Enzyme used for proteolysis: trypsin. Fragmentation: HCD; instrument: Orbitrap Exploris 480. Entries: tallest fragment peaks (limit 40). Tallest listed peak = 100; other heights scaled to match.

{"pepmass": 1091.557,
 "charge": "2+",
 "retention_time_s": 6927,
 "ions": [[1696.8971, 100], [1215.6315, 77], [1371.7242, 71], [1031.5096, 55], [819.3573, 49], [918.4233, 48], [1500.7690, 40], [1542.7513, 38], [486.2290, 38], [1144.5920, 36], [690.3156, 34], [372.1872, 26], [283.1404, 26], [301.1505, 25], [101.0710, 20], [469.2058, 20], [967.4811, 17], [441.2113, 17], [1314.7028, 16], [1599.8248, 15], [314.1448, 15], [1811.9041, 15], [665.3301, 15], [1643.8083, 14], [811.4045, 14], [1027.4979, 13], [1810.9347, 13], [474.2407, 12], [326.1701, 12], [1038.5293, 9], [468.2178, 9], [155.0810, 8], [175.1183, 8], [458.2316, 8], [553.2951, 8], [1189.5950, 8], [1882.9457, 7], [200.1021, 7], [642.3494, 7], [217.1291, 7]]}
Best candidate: ATQANPVEGVALLVESEGGGQR 99%
Elemental formula: C91H152N28O34
Share of listed intensity explained: 87%
Backbone bonds with an ion: 15 of 21
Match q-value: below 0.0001
Peak labels:
mz,ion
101.0710,Imm-Q
155.0810,b_2-H2O
175.1183,y_1
200.1021,QA internal
283.1404,b_3-H2O
301.1505,b_3
314.1448,QAN internal
326.1701,PVE internal
372.1872,b_4
458.2316,a_5
468.2178,b_5-H2O
469.2058,b_5-NH3
474.2407,y_5
486.2290,b_5
553.2951,PVEGVA internal
665.3301,b_7-NH3
690.3156,y_7
811.4045,b_8
819.3573,y_8
918.4233,y_9
967.4811,b_10
1031.5096,y_10
1038.5293,b_11
1144.5920,y_11
1215.6315,y_12
1314.7028,y_13
1371.7242,y_14
1500.7690,y_15
1599.8248,y_16
1696.8971,y_17
1810.9347,y_18